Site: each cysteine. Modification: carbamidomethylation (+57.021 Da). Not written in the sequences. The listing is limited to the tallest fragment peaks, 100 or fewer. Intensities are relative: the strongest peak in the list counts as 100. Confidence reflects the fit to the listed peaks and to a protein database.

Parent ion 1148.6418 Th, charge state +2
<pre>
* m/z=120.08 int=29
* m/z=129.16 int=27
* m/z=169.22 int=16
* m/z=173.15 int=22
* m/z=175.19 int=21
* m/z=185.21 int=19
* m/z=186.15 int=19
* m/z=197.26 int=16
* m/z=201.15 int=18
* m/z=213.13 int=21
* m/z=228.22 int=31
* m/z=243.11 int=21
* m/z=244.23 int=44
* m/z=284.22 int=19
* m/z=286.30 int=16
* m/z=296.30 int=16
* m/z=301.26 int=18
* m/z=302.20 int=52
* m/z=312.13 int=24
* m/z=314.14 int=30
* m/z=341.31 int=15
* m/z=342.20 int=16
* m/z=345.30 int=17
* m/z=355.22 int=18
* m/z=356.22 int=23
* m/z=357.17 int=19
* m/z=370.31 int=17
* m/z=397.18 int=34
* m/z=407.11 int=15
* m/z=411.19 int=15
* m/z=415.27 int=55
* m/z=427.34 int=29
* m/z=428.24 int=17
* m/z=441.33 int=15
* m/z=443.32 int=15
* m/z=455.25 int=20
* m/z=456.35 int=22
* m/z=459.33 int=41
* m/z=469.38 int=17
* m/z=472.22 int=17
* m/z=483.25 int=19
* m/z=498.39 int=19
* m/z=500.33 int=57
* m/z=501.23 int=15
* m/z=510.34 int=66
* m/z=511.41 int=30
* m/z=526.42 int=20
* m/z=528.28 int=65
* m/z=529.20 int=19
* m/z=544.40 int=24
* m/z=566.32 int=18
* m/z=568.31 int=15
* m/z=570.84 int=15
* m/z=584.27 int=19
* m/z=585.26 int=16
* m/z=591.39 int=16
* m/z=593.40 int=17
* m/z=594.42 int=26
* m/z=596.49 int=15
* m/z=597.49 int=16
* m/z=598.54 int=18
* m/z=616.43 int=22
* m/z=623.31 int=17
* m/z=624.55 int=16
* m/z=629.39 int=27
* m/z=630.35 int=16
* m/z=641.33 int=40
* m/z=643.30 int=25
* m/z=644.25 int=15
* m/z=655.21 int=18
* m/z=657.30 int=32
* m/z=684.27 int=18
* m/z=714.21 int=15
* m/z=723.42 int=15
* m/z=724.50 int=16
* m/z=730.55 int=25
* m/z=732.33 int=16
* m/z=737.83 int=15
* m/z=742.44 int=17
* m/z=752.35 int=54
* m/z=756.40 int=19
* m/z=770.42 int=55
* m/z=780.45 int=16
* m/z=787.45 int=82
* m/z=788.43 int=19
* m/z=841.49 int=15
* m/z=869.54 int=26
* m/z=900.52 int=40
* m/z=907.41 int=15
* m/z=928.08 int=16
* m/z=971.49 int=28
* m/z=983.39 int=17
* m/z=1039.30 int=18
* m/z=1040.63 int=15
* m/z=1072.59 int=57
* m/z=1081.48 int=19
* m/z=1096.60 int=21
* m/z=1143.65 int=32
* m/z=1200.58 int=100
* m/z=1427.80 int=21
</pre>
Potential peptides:
- TAELLLEVNLGATAIGTGLNTPK (99%)
Theoretical neutral mass: 2295.2686 Da
Error: +0.2 ppm
Intensity explained: 50%
Cleavages seen: 19 of 22
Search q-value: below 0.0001
Measured neutral mass: 2295.269 Da
Order not fixed by the main ion series: T1-A2, G18-L19, P22-K23
Matched peaks:
244.23 y_2+
345.30 y_3+
459.33 y_4+
629.39 y_6+
730.55 y_7+
787.45 y_8+
900.52 y_9+
971.49 y_10+
1072.59 y_11+
1143.65 y_12+
1200.58 y_13+
657.30 y_14++
1427.80 y_15+
173.15 b_2+
302.20 b_3+
415.27 b_4+
528.28 b_5+
641.33 b_6+
770.42 b_7+
869.54 b_8+
1096.60 b_10+
129.16 y_1-H2O+
284.22 b_3-H2O+
397.18 b_4-H2O+
510.34 b_5-H2O+
623.31 b_6-H2O+
752.35 b_7-H2O+
500.33 a_5+
742.44 a_7+
841.49 a_8+
511.41 b_5-H2O+ isotope
529.20 b_5+ isotope
788.43 y_8+ isotope

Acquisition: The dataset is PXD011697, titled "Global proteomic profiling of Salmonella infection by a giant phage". Species of origin: Salmonella phage SPN3US. Sample conditions: material: cells; medium: M9CA medium with glucose. The proteins underwent trypsin digestion. Measurements were performed with Orbitrap Fusion Lumos as the instrument. The fragment scans are low resolution (about ±0.5 m/z).